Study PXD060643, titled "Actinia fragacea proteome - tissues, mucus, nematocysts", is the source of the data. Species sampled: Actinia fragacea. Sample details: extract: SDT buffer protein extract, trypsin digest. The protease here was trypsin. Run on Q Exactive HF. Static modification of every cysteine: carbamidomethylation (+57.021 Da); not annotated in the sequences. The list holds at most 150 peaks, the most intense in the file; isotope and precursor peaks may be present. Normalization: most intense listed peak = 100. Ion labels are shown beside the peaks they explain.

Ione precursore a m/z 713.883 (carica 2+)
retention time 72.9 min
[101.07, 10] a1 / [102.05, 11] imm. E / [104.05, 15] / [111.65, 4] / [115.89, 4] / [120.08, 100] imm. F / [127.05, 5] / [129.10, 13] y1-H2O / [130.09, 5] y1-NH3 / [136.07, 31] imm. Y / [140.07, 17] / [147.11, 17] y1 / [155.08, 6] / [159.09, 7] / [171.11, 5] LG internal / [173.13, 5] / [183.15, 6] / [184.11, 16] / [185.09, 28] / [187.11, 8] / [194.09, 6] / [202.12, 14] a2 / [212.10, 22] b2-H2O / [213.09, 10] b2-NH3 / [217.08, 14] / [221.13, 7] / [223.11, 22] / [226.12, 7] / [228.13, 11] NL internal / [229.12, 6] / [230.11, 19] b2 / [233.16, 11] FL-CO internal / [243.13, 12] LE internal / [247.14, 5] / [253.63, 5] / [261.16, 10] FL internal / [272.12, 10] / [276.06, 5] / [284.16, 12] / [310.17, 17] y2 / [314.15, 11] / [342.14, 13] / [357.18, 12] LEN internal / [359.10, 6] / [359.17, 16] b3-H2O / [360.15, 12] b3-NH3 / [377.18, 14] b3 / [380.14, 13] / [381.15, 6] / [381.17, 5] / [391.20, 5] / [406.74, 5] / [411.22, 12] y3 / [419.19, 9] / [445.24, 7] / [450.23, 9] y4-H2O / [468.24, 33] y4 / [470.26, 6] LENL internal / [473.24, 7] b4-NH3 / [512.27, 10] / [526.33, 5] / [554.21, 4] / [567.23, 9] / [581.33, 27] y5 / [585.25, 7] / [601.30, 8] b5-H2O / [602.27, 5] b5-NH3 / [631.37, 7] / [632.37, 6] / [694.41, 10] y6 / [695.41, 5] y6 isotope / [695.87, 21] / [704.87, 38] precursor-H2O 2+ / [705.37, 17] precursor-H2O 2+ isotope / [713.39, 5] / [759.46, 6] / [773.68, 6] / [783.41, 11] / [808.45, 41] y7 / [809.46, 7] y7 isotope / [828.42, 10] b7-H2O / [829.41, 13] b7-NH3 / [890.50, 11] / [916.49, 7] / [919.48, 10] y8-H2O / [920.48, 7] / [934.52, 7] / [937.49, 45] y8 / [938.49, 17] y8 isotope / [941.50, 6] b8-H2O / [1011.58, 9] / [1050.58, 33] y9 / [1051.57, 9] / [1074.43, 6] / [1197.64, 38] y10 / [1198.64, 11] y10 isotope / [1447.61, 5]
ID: QTFLENLLGTYK
Probability correct: 0.99
Runners-up: -
Mods: none
Formula: C66H103N15O20
Explained intensity: 63%
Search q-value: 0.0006
From protein: Uncharacterized protein LOC116300761 (LOC116300761, A0A6P8IFS6)
Position in protein: 727-738
Measured neutral mass: 1425.751 Da
Stretches of unproven order: Q1-T2